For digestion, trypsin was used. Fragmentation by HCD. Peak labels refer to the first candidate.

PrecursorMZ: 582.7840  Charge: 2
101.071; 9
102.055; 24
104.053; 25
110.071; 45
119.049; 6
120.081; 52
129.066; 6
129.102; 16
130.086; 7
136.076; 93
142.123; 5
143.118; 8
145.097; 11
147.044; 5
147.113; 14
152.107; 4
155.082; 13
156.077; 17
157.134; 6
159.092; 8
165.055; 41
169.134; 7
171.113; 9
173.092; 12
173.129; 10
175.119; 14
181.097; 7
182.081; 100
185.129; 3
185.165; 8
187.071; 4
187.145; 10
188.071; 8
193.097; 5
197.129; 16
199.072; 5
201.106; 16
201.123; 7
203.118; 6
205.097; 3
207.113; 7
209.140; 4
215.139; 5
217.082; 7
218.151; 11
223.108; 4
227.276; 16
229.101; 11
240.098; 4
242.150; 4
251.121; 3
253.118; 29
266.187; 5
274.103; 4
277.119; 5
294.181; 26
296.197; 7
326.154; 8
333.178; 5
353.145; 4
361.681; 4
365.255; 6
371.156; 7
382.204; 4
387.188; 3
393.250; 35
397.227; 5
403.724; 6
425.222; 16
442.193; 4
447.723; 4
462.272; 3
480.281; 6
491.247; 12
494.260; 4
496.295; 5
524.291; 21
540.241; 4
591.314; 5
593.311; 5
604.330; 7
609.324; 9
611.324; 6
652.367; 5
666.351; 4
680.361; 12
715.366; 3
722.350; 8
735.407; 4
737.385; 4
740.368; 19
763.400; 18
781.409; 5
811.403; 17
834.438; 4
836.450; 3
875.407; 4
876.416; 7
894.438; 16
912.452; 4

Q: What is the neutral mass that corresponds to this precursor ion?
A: 1163.553 Da. Working: subtract the proton mass 1.00728 from the m/z, then multiply by 2.

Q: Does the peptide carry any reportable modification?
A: No.

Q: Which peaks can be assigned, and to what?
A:
- y1, 182.08
- Imm-Y, 136.08
- internal PPVV, 393.25
- y2, 253.12
- internal PPV, 294.18
- Imm-M, 104.05
- Imm-E, 102.06
- b5, 524.29
- b7, 740.37
- b8, 811.40
- b9-H2O, 894.44
- a2, 201.11
- b4, 425.22
- b2, 229.10
- internal PPVVSE, 609.32
- b3, 326.15
- b7-H2O, 722.35
- internal PVV, 296.20
- internal PPVVS, 480.28
- b6, 611.32
- a5, 496.30
- a4, 397.23
- b6-H2O, 593.31
- b9, 912.45
- internal VSEA, 387.19

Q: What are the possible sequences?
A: MPPVVSEATAY, 0.99

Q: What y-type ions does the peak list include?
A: y1 and y2.

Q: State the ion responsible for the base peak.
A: Ion: y1. m/z: 182.081. Corresponds to the last residue (Y), charge 1+.